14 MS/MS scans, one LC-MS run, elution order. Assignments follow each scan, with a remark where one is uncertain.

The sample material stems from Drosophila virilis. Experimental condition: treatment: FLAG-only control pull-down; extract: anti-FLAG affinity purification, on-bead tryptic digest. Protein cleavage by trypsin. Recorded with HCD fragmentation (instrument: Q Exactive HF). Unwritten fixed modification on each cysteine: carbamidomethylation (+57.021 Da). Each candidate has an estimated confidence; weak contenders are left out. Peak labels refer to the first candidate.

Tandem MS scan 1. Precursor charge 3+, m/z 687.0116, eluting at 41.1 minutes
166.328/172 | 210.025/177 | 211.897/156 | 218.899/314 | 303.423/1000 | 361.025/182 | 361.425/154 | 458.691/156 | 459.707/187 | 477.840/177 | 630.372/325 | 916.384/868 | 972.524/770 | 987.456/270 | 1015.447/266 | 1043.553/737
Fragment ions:
ion	m/z
y5+	630.372
y9+	972.524
y10+	1043.553
b11+	916.384
b11++	458.691
b12+	1015.447
a12+	987.456
Sequence: SSNDRGAGGGGVAGGEVNNVKR with an M+1 precursor
Conf.: 60%

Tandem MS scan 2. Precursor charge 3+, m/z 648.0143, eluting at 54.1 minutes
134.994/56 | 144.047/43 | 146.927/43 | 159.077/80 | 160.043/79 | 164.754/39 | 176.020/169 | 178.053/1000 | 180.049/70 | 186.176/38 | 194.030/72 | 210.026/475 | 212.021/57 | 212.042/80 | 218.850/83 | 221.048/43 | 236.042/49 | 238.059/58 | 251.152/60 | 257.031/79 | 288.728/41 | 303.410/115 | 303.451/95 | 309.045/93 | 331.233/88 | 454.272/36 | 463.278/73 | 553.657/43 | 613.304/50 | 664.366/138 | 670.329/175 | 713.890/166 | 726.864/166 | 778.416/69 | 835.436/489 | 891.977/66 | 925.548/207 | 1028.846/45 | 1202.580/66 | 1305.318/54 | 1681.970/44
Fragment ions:
ion	m/z
y3+	331.233
y11++	664.366
y12++	713.890
y13++	778.416
y14++	835.436
y15++	891.977
b2+	159.077
Sequence: SAINEVVTRECTIHLAK with an M+1 precursor
Conf.: 90%
Elemental formula: C82H141N25O27S

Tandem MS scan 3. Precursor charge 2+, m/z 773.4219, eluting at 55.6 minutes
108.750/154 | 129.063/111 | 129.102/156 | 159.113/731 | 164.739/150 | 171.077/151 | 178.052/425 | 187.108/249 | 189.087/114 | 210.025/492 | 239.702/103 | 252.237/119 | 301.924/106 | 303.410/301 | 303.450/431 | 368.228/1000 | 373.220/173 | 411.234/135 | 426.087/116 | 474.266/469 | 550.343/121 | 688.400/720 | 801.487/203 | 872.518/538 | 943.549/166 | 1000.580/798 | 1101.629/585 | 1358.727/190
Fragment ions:
ion	m/z
y3+	373.220
y4+	474.266
y6+	688.400
y7+	801.487
y8+	872.518
y9+	943.549
y10+	1000.580
y11+	1101.629
y14+	1358.727
b2+	187.108
a2+	159.113
Sequence: SVADATGAALTITPTR with an M+1 precursor
Conf.: 99%
Elemental formula: C65H113N19O24
Protein match: SANT domain-containing protein (Dvir\GJ16605, A0A0Q9W733)

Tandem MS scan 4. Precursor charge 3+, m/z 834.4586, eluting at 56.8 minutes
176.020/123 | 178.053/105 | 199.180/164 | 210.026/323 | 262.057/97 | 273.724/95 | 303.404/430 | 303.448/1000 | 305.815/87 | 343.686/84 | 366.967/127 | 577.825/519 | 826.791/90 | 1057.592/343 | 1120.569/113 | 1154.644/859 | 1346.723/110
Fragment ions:
ion	m/z
y9+	1057.592
y10+	1154.644
y10++	577.825
b12+	1346.723
a2+	199.180
Sequence: LIAQIQKDNNAHPPITLEESIR with an M+1 precursor
Conf.: 60%

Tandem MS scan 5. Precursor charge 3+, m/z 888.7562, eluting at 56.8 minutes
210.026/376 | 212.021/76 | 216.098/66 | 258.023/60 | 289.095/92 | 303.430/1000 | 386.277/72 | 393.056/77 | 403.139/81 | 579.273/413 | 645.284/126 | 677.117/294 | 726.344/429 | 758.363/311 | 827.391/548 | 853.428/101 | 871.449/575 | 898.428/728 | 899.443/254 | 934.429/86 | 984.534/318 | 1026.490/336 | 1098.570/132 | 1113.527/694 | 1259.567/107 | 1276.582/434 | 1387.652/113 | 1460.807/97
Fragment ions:
ion	m/z
y5+	579.273
y6+	726.344
y7+	827.391
y8+	898.428
y9+	1026.490
y10+	1113.527
y11+	1276.582
b6+	645.284
b7+	758.363
b8+	871.449
b9+	984.534
b10+	1098.570
y11-NH3+	1259.567
b8-H2O+	853.428
internal-SQ	216.098
internal-CQ	289.095
internal-NCQ	403.139
Sequence: KTEGNDLIINCQYSQATFSTSER with an M+2 precursor
Conf.: 98%
Elemental formula: C111H176N32O42S
Protein match: Uncharacterized protein (Dvir\GJ18275, B4M9A1)

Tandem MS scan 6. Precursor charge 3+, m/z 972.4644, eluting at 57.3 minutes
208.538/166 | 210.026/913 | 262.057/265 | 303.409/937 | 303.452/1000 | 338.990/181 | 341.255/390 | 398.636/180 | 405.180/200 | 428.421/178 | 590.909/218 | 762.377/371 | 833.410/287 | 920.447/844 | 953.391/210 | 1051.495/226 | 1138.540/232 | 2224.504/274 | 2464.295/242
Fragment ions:
ion	m/z
y7+	762.377
y8+	833.410
y9+	920.447
y10+	1051.495
b3+	341.255
Sequence: KLVPLDYDDNISNSTTSMSASQTAAER with an M+1 precursor
Conf.: 55%

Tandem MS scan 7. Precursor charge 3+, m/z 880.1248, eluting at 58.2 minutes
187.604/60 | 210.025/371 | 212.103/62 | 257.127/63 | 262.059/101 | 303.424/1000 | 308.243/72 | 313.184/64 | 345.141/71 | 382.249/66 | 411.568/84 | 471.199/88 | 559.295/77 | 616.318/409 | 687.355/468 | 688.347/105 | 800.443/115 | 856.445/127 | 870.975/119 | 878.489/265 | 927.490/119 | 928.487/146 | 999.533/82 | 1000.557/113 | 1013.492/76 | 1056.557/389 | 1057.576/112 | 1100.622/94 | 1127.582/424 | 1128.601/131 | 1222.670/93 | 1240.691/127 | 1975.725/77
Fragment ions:
ion	m/z
y5+	559.295
y6+	616.318
y7+	687.355
y8+	800.443
y9+	928.487
y10+	999.533
y11+	1056.557
y12+	1127.582
y13+	1240.691
b9+	856.445
b10+	927.490
internal-PN	212.103
internal-QQ	257.127
internal-PNMQ	471.199
Sequence: AITGQQSVAAPNMQIAGAQIAGGAQQR with an M+1 precursor
Conf.: 90%
Elemental formula: C109H185N37O37S
Protein match: Polyadenylate-binding protein (Dvir\GJ21671, B4LKW8)

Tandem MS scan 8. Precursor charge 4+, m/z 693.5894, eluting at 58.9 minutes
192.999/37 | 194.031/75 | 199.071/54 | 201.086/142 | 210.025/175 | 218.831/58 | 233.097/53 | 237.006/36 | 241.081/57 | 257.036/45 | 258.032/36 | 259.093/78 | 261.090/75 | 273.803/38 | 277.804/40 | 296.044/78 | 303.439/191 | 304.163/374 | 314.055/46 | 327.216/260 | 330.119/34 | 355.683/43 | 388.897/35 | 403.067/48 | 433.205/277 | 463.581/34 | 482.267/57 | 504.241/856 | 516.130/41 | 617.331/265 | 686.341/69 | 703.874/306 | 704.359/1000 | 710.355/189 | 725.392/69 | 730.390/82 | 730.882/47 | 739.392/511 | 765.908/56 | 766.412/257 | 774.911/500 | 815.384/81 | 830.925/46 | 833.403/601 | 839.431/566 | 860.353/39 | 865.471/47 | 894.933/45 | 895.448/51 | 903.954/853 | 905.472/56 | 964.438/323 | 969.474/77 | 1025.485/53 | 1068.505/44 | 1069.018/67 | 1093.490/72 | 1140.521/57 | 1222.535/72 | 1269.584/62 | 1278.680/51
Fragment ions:
ion	m/z
y2+	304.163
y3+	433.205
y4+	504.241
y5+	617.331
y6+	704.359
y7+	833.403
y8+	964.438
y9+	1093.490
y10+	1222.535
y22+++	815.384
b3+	327.216
b13++	703.874
b14++	739.392
b15++	774.911
b16++	839.431
b17++	903.954
b18++	969.474
y6-H2O+	686.341
b14-H2O++	730.390
b14-NH3++	730.882
b15-H2O++	765.908
b16-NH3++	830.925
b17-NH3++	895.448
b19-NH3++	1025.485
b20-H2O++	1068.505
internal-EA	201.086
internal-EM-CO	233.097
internal-EE-H2O	241.081
internal-EE	259.093
internal-EM	261.090
b15-H2O++ isotope	766.412
Sequence: LGRPPKVNAQESEAAEEMESLAEER with an M+1 precursor
Conf.: 99%
Elemental formula: C114H188N34O44S
Protein match: [histone H3]-lysine(36) N-trimethyltransferase (Dvir\GJ13235, B4LGJ8)

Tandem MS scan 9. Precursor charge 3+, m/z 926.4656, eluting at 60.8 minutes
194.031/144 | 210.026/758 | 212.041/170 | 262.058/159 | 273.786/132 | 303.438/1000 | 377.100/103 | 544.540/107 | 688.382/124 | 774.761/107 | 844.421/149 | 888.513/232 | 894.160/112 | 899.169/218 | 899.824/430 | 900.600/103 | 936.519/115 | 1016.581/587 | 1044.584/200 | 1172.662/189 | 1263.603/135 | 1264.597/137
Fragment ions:
ion	m/z
y10+	888.513
y12+	1016.581
y14+	1172.662
y21++	936.519
Sequence: GSEDDWSKALESNGKGVGAGAGSGLLSVK with an M+1 precursor
Conf.: 55%

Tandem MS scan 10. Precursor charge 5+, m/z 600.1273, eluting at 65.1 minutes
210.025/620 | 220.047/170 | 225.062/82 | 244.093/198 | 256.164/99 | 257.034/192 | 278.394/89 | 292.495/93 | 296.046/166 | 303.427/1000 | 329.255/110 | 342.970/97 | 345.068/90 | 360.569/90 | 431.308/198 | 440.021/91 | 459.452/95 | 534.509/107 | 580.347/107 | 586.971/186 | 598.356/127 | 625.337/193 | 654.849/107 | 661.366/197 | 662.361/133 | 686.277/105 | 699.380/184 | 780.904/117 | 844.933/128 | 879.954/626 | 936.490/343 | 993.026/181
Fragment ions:
ion	m/z
y3+	431.308
y5+	661.366
y11++	654.849
y15++	879.954
y15+++	586.971
y16++	936.490
y17++	993.026
y17+++	662.361
b3+	256.164
b6+	598.356
b6-H2O+	580.347
Sequence: IAALQTVADQLIAQNHYASNLVDDKRK with an M+1 precursor
Conf.: 90%
Elemental formula: C130H215N39O42
Protein match: Uncharacterized protein, isoform A (Dvir\GJ16071, B4MGM3)

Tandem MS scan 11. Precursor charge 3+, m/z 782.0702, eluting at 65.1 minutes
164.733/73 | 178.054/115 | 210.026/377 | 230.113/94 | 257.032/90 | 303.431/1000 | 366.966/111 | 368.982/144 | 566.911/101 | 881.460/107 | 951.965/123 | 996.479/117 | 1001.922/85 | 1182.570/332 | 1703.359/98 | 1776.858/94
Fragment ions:
ion	m/z
y7+	881.460
y8+	996.479
y9+	1182.570
y15++	951.965
Sequence: KKPSPFTFEVWDFMQEAKK with an M+1 precursor
Conf.: 60%

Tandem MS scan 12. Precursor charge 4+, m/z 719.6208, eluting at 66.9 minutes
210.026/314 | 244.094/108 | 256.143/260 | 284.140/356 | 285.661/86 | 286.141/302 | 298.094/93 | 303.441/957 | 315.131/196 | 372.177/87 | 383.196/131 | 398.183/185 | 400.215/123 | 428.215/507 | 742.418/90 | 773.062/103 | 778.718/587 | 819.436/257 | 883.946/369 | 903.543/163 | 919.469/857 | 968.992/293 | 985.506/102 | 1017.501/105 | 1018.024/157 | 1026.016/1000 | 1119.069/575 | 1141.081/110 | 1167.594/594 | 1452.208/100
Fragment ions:
ion	m/z
y8+	903.543
y14++	819.436
y15++	883.946
y16++	919.469
y17++	968.992
y18++	1026.016
y19++	1119.069
y20++	1167.594
y20+++	778.718
b4+	315.131
b5+	428.215
y18-NH3++	1017.501
internal-AGD	244.094
internal-PW-CO	256.143
internal-PW	284.140
internal-GDL	286.141
internal-PWN	398.183
Sequence: AAGDLIPWNVAEQYGDRDFPKLSGVR with an M+1 precursor
Conf.: 90%
Elemental formula: C129H196N36O39
Protein match: RNA cytidine acetyltransferase (Dvir\GJ15181, B4MD85)

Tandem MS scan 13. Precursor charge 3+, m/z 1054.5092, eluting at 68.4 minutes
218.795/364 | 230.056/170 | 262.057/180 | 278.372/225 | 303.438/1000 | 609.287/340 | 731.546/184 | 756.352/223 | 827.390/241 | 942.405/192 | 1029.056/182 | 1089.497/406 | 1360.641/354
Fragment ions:
ion	m/z
y7+	609.287
y8+	756.352
y9+	827.390
y10+	942.405
y11+	1089.497
y14+	1360.641
Sequence: SNTPLQTQATAGTGTGGGSLTGLFDAFGGSSSSK with an M+1 precursor
Conf.: 60%

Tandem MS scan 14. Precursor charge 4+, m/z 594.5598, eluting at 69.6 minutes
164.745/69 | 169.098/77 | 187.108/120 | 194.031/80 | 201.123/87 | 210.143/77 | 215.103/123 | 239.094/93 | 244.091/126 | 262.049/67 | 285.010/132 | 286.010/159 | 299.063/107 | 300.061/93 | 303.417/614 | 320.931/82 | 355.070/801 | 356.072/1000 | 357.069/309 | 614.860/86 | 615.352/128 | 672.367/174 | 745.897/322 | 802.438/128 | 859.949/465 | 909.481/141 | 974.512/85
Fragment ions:
ion	m/z
y11++	614.860
y12++	672.367
y13++	745.897
y14++	802.438
y15++	859.949
y16++	909.481
b2+	215.103
a2+	187.108
Sequence: VDVNEVDLFDAFRVATTIHGR with an M+1 precursor
Conf.: 90%
Elemental formula: C105H164N30O33
Protein match: RNA cytidine acetyltransferase (Dvir\GJ15181, B4MD85)